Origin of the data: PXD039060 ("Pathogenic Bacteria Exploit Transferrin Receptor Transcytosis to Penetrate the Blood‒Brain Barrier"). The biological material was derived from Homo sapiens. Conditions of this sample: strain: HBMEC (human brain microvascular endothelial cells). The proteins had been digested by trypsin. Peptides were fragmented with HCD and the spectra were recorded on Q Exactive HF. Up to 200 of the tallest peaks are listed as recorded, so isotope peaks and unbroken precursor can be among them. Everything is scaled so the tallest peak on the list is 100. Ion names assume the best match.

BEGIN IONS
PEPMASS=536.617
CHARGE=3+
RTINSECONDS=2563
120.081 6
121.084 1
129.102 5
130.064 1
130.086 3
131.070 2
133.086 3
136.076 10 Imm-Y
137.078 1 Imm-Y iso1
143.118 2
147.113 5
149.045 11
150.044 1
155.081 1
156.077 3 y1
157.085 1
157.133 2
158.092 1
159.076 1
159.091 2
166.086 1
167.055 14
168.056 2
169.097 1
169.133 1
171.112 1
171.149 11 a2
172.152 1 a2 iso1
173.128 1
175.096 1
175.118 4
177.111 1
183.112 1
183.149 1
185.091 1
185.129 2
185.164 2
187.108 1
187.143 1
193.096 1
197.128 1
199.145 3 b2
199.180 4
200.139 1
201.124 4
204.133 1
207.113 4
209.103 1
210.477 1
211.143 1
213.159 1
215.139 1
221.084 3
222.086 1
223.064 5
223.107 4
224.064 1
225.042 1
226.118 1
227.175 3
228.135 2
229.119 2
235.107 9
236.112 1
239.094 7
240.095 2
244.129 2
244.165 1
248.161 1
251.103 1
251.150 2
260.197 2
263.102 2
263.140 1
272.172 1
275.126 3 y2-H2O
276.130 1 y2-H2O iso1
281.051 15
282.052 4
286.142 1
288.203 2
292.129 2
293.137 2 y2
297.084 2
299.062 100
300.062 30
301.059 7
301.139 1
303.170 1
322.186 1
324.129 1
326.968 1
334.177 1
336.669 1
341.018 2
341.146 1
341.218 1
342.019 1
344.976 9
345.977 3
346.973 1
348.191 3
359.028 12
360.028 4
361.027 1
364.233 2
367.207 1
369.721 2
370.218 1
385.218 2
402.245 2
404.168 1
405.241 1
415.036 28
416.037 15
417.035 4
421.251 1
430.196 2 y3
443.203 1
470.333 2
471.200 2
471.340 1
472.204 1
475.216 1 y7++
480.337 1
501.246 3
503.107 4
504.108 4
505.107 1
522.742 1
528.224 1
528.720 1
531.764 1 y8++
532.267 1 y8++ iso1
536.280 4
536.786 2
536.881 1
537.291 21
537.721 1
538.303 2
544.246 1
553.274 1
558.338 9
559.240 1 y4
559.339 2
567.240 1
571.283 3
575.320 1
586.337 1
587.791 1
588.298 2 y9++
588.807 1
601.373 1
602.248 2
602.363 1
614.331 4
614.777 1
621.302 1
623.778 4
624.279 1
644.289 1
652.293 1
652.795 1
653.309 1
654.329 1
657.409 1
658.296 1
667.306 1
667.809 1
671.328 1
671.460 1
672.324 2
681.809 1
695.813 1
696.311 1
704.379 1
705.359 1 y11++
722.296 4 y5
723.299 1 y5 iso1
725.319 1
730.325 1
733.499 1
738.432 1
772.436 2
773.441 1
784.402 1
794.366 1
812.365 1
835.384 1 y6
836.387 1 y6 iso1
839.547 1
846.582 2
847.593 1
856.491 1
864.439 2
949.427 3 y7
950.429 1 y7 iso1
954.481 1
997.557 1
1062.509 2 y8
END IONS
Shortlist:
1) VVYALLNLYEHHH - 90%
Intensity explained: 9%; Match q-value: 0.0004; Cleavage: one end was not made by the enzyme; Residues whose order the peaks leave open: Y3-A4